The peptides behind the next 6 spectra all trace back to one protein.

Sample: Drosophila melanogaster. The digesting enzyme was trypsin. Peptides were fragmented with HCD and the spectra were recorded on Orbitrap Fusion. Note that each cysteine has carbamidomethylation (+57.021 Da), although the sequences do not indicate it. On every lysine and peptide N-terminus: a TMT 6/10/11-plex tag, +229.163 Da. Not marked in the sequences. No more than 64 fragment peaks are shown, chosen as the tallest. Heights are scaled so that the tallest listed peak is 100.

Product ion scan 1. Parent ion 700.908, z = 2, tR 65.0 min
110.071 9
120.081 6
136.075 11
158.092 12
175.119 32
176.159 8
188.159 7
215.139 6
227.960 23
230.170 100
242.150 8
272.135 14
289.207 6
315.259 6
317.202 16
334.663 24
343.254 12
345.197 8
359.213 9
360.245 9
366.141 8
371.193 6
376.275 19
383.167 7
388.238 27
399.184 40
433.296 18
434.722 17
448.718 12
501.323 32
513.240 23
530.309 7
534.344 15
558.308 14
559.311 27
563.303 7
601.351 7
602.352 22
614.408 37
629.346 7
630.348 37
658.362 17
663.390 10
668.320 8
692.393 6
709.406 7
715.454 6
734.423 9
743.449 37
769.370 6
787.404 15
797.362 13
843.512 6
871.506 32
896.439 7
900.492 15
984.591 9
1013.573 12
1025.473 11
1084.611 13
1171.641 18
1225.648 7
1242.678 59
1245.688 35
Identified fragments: y1+ at 175.119, y4+ at 530.309, y5+ at 658.362, y6+ at 787.404, y7+ at 900.492, y8+ at 1013.573, y9+ at 1084.611, b1+ at 317.202, b2+ at 388.238, b3+ at 501.323, b4+ at 614.408, b5+ at 743.449, b6+ at 871.506, b7+ at 984.591, y1-NH3+ at 158.092, y2-NH3+ at 272.135, a1+ at 289.207, a2+ at 360.245, a5+ at 715.454, a6+ at 843.512, p-NH3++ at 692.393, LEQ internal at 371.193, intact tag at 230.170
Rank 1: SALLEQLQNR
Posterior probability: 99%
Lower-ranked matches: none

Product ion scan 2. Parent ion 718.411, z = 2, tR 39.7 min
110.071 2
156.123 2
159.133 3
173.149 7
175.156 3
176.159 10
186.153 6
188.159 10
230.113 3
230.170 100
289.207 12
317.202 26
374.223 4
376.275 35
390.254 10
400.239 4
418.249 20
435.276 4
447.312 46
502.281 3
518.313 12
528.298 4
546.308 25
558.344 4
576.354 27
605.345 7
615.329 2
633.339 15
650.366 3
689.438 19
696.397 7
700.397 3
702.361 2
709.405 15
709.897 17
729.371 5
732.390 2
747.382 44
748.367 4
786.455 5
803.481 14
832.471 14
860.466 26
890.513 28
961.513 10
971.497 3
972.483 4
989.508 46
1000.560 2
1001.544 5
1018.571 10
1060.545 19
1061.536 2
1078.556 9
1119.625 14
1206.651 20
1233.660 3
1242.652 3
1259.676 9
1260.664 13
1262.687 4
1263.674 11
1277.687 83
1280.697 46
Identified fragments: y1+ at 376.275, y2+ at 447.312, y3+ at 576.354, y4+ at 689.438, y5+ at 803.481, y6+ at 890.513, y7+ at 1018.571, y8+ at 1119.625, b1+ at 317.202, b2+ at 418.249, b3+ at 546.308, b4+ at 633.339, b5+ at 747.382, b6+ at 860.466, b7+ at 989.508, b8+ at 1060.545, y3-H2O+ at 558.344, y5-NH3+ at 786.455, y7-H2O+ at 1000.560, y7-NH3+ at 1001.544, b2-H2O+ at 400.239, b3-H2O+ at 528.298, b4-H2O+ at 615.329, b5-H2O+ at 729.371, b7-H2O+ at 971.497, b7-NH3+ at 972.483, a1+ at 289.207, a2+ at 390.254, a3+ at 518.313, a4+ at 605.345, a6+ at 832.471, a7+ at 961.513, p-H2O++ at 709.405, p-NH3++ at 709.897, TQ internal at 230.113, intact tag at 230.170
Rank 1: STQSNLEAK
Posterior probability: 99%
Lower-ranked matches: none

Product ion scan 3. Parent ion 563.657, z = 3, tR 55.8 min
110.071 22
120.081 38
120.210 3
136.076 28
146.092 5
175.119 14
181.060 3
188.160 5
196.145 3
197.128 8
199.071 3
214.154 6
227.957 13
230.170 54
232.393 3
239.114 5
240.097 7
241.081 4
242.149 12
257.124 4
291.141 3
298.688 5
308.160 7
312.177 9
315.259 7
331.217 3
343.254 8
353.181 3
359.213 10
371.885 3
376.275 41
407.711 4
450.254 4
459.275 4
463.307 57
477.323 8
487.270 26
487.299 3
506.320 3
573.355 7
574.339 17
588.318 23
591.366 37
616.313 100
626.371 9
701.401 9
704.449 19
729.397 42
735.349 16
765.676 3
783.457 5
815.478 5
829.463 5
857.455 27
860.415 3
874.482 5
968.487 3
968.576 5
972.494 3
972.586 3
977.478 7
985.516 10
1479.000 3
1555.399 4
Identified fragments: y1+ at 376.275, y2+ at 463.307, y3+ at 591.366, y4+ at 704.449, b1+ at 359.213, b2+ at 487.270, b3+ at 616.313, b4+ at 729.397, b5+ at 857.455, b6+ at 985.516, y3-H2O+ at 573.355, y3-NH3+ at 574.339, y5-NH3+ at 815.478, b6-NH3+ at 968.487, a1+ at 331.217, a2+ at 459.275, a3+ at 588.318, a4+ at 701.401, a5+ at 829.463, LQ-CO internal at 214.154, LQ internal at 242.149, QQ internal at 257.124, intact tag at 230.170
Rank 1: EQELQQLQSK
Posterior probability: 99%
Lower-ranked matches: none

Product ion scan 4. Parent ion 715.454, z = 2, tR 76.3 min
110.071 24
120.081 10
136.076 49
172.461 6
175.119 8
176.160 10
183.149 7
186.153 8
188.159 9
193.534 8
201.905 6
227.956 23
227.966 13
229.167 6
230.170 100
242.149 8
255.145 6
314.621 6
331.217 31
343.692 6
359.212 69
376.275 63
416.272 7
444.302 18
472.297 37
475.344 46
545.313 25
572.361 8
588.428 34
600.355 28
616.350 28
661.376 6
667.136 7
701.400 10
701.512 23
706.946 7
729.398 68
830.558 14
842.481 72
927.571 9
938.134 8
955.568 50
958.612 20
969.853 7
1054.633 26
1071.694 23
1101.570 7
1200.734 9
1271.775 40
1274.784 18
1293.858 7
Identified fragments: y1+ at 376.275, y2+ at 475.344, y3+ at 588.428, y4+ at 701.512, y5+ at 830.558, y6+ at 958.612, y7+ at 1071.694, b1+ at 359.212, b2+ at 472.297, b3+ at 600.355, b4+ at 729.398, b5+ at 842.481, b6+ at 955.568, b7+ at 1054.633, a1+ at 331.217, a2+ at 444.302, a3+ at 572.361, a4+ at 701.400, a6+ at 927.571, p-NH3++ at 706.946, LQ internal at 242.149, intact tag at 230.170
Rank 1: ELQELLVK
Posterior probability: 99%
Lower-ranked matches: none

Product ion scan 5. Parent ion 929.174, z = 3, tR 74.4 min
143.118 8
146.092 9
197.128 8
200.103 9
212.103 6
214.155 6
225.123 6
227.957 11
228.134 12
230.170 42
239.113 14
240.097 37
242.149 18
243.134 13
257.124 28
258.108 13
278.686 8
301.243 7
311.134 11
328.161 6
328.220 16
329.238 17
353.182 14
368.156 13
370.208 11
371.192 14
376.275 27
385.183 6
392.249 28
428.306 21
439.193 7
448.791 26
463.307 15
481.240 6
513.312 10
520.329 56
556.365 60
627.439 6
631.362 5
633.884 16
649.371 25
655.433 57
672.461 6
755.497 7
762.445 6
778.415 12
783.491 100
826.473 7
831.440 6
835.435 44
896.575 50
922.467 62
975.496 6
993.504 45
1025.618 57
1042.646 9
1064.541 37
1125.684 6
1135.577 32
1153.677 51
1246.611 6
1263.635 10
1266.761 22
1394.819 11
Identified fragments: y1+ at 376.275, y2+ at 463.307, y3+ at 520.329, y4+ at 649.371, y5+ at 778.415, y6+ at 835.435, y7+ at 922.467, y8+ at 993.504, y9+ at 1064.541, y10+ at 1135.577, y11+ at 1263.635, b1+ at 329.238, b2+ at 428.306, b3+ at 556.365, b4+ at 655.433, b5+ at 783.491, b6+ at 896.575, b7+ at 1025.618, b8+ at 1153.677, b9+ at 1266.761, b10+ at 1394.819, y4-H2O+ at 631.362, y8-H2O+ at 975.496, y11-NH3+ at 1246.611, a1+ at 301.243, a4+ at 627.439, a5+ at 755.497, a8+ at 1125.684, QA internal at 200.103, QL-CO internal at 214.155, LE-H2O internal at 225.123, VQ internal at 228.134, EQ-H2O internal at 240.097, QL internal at 242.149, LE internal at 243.134, QQ internal at 257.124, EQ internal at 258.108, QQA internal at 328.161, QLE-H2O internal at 353.182, QLQ internal at 370.208, QLE internal at 371.192, QQQ internal at 385.183, intact tag at 230.170
Rank 1: VVQVQLEQLQQQAAASGEEGSK
Posterior probability: 99%
Lower-ranked matches: none

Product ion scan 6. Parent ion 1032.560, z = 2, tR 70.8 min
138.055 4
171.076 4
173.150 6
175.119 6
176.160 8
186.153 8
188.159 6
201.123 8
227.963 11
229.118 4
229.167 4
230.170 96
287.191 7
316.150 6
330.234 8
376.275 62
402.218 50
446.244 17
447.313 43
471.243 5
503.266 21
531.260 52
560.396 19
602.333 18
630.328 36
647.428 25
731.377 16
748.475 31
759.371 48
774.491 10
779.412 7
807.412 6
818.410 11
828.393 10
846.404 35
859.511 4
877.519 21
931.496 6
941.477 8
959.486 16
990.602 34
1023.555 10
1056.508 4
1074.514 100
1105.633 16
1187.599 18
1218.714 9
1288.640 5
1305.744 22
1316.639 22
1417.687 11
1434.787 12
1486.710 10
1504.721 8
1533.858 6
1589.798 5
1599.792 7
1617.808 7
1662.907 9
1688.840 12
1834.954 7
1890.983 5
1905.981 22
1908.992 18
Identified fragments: y1+ at 376.275, y2+ at 447.313, y3+ at 560.396, y4+ at 647.428, y5+ at 748.475, y6+ at 877.519, y7+ at 990.602, y8+ at 1105.633, y9+ at 1218.714, y10+ at 1305.744, y11+ at 1434.787, y12+ at 1533.858, y13+ at 1662.907, b1+ at 287.191, b2+ at 402.218, b3+ at 531.260, b4+ at 630.328, b5+ at 759.371, b6+ at 846.404, b7+ at 959.486, b8+ at 1074.514, b9+ at 1187.599, b10+ at 1316.639, b11+ at 1417.687, b12+ at 1504.721, b13+ at 1617.808, b14+ at 1688.840, y6-H2O+ at 859.511, b6-H2O+ at 828.393, b7-H2O+ at 941.477, b8-H2O+ at 1056.508, b12-H2O+ at 1486.710, b13-H2O+ at 1599.792, a3+ at 503.266, a4+ at 602.333, a5+ at 731.377, a6+ at 818.410, a7+ at 931.496, a10+ at 1288.640, p-H2O++ at 1023.555, SL internal at 201.123, EV internal at 229.118, VES internal at 316.150, LDIE internal at 471.243, intact tag at 230.170
Rank 1: GDEVESLDIETSLAK
Posterior probability: 99%
Lower-ranked matches: none

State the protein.
Restin homolog (CLIP-190, Q9VJE5).